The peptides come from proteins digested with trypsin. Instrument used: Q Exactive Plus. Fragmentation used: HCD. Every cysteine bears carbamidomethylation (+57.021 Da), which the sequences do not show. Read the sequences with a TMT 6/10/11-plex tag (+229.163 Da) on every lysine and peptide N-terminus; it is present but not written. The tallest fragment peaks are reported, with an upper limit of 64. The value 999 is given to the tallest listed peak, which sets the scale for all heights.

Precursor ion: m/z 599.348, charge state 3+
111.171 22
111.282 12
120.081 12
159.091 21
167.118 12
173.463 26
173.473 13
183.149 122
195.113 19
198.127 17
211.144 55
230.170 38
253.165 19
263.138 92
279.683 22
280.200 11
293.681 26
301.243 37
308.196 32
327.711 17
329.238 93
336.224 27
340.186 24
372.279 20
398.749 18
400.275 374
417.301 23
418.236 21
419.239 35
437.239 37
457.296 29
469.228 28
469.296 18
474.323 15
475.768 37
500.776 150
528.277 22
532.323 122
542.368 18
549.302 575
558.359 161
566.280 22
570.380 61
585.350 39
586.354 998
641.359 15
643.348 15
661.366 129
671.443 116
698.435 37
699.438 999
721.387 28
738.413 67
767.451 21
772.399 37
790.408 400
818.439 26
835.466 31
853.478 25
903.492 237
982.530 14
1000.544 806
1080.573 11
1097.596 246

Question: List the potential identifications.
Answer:
  VAWLPPIEELRPF - confident

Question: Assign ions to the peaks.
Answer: 120.081: imm(F), 159.091: imm(W), 167.118: int PP-CO, 183.149: int LP-CO, 195.113: int PP, 211.144: int LP, 230.170: intact tag, 263.138: y2, 301.243: a1, 308.196: int LPP, 329.238: b1, 340.186: int PIE, 372.279: a2, 400.275: b2, 419.239: y3, 437.239: int PPIE, 469.228: int PIEE, 500.776: y8++, 528.277: int EELR, 532.323: y4, 549.302: y9++, 558.359: a3, 566.280: int PPIEE, 586.354: b3, 661.366: y5, 671.443: a4, 699.438: b4, 738.413: int PIEELR, 767.451: b11++, 772.399: y6-H2O, 790.408: y6, 903.492: y7, 982.530: y8-H2O, 1000.544: y8, 1080.573: y9-NH3, 1097.596: y9